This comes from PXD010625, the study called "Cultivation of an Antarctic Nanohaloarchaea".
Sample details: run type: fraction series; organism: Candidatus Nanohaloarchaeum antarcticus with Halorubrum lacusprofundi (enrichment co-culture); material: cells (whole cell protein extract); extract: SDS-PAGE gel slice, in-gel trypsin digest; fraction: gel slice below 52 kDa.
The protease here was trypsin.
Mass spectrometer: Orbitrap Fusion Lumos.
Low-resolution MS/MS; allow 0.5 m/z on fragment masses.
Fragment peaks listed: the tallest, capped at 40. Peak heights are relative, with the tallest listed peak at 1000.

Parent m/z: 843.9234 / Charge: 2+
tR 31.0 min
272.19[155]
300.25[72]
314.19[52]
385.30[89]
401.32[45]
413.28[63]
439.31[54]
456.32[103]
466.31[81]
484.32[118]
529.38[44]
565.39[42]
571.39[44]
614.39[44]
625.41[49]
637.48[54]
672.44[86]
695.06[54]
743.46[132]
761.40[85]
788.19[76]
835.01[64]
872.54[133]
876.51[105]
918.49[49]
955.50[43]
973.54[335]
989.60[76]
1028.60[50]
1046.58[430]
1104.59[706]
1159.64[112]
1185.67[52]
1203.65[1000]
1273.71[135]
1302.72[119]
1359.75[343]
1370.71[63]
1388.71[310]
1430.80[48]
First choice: AAGGAGVVMTEATAVEPR
Assignment confidence: 99%
Competing matches: none in contention
Chemical formula: C70H119N21O25S
Intensity explained: 69%
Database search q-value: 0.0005
Order taken from the database: A1-G4, A14-V15, P17-R18
Annotation:
| m/z | ion |
|---|---|
| 272.19 | y2 |
| 300.25 | a5 |
| 385.30 | b6 |
| 401.32 | y3 |
| 456.32 | a7 |
| 466.31 | b7-H2O |
| 484.32 | b7 |
| 565.39 | b8-H2O |
| 571.39 | y5 |
| 672.44 | y6 |
| 743.46 | y7 |
| 835.01 | prec-H2O²⁺ |
| 872.54 | y8 |
| 955.50 | y9-H2O |
| 973.54 | y9 |
| 1104.59 | y10 |
| 1159.64 | a14 |
| 1185.67 | y11-H2O |
| 1203.65 | y11 |
| 1302.72 | y12 |
| 1359.75 | y13 |
| 1430.80 | y14 |